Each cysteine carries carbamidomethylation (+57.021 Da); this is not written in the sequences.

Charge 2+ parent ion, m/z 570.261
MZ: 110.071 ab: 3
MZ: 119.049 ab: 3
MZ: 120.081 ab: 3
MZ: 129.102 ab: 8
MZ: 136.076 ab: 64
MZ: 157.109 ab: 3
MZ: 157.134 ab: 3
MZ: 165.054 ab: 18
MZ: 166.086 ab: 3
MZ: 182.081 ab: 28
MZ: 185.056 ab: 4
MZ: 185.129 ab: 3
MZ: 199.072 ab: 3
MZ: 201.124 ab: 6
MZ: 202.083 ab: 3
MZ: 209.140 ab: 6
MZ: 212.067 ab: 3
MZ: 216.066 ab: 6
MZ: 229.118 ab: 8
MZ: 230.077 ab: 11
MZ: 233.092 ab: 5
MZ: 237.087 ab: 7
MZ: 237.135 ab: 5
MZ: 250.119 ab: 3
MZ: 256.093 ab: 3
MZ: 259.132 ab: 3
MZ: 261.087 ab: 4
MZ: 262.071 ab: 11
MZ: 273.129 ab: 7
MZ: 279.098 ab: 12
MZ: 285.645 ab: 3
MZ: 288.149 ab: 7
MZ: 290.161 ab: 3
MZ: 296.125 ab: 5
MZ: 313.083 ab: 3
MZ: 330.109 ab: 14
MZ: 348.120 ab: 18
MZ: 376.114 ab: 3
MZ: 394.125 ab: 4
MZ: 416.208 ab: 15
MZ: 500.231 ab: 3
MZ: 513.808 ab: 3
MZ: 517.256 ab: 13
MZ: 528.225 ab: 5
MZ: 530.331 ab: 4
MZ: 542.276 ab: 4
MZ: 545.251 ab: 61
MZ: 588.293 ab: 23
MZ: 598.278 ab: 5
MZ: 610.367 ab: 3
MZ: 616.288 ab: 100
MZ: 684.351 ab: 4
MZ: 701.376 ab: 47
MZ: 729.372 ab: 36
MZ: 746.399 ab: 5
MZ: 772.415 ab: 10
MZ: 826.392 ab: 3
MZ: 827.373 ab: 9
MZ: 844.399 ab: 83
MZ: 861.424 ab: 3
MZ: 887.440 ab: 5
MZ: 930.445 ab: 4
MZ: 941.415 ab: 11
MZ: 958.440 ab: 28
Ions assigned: imm(Y) 136.076, AL-CO internal 157.134, y1+ 182.081, AL internal 185.129, LD-CO internal 201.124, DN-CO internal 202.083, LD internal 229.118, DN internal 230.077, b4++ 273.129, y2-NH3+ 279.098, b2+ 288.149, y2+ 296.125, y3-NH3+ 394.125, b3+ 416.208, a4+ 517.256, b4-NH3+ 528.225, b4+ 545.251, a5+ 588.293, b5-H2O+ 598.278, b5+ 616.288, a6+ 701.376, b6+ 729.372, b7-H2O+ 826.392, b7-NH3+ 827.373, b7+ 844.399, a8+ 930.445, b8-NH3+ 941.415, b8+ 958.440
Peptide call: RMQEALDNY
Chance of being right: 0.99
Mods: none; Calculated mass: 1138.5077 Da; Backbone bonds with an ion: 7 of 8; Taxon: Caenorhabditis elegans

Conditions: The biological material was derived from Caenorhabditis elegans. The sample: strain: syp-4::ha(ie29); gfp::cosa-1(meIs8); genotype: HA-tagged SYP-4, GFP-tagged COSA-1; material: meiotic nuclei from germline; time: young adult (48 hours after L1); medium: peptone-enriched nematode growth medium with E. coli OP50; treatment: bait: anti-HA antibody (SYP-4::HA); extract: anti-HA immunoprecipitation, in-gel digestion. Peptides were produced with chymotrypsin as the protease.